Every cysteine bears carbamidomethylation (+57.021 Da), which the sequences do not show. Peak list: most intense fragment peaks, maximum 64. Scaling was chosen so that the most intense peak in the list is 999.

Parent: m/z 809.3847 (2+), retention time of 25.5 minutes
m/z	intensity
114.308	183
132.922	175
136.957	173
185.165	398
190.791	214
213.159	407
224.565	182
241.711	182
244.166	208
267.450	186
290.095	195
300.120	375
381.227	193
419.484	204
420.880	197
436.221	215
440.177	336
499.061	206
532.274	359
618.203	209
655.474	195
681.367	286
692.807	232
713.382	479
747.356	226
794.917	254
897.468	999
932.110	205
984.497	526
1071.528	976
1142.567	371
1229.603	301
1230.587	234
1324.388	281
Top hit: ESTASASSPSPSVGEPK
Confidence in the match: very likely
Runners-up: none
Molecular formula: C66H108N18O29
Calculated mass: 1616.7530 Da
Precursor error: +1.2 ppm
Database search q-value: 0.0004
Protein match: Eukaryotic translation initiation factor 4 gamma 3 (EIF4G3, A0A671YG19)
Position in protein: 491-507
Observed mass: 1616.755 Da
Fragment matches:
897.47  y9
1071.53  y11
984.50  y10
713.38  y7
300.12  b3-H2O
1142.57  y12
1229.60  y13
244.17  y2

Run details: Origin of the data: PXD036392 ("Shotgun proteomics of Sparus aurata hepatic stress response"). Origin (species): Sparus aurata. Experimental condition: material: liver; trial: overcrowding; time: 54 days. The peptides result from digestion with trypsin. For these measurements the instrument was Q Exactive.